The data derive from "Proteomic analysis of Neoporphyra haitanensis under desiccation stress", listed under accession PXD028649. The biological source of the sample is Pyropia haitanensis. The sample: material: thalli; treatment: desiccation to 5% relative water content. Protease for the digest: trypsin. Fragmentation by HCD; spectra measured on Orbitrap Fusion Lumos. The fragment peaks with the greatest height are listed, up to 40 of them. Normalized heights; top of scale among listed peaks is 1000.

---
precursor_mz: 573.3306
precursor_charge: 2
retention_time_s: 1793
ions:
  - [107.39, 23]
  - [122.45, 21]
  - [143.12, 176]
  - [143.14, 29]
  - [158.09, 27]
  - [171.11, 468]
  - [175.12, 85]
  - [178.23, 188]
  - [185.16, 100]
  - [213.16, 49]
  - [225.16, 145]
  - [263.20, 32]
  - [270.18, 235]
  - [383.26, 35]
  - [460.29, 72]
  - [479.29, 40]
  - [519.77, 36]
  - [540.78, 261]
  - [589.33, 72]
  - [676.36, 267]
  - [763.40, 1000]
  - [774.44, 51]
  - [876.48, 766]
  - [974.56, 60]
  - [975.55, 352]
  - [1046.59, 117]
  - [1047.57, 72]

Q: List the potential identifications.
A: VAVLSSEITAR
Match probability: 0.99

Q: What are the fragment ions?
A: 143.12 a2+, 158.09 y1-NH3+, 171.11 b2+, 175.12 y1+, 185.16 internal-VL-CO, 213.16 internal-VL, 270.18 b3+, 383.26 b4+, 460.29 y4+, 589.33 y5+, 676.36 y6+, 763.40 y7+, 876.48 y8+, 975.55 y9+, 1046.59 y10+

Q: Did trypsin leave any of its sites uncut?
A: No.

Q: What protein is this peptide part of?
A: Uncharacterized protein (I4F81_004652, A0ACC3BWK5, Pyropia yezoensis), residues 395 to 405.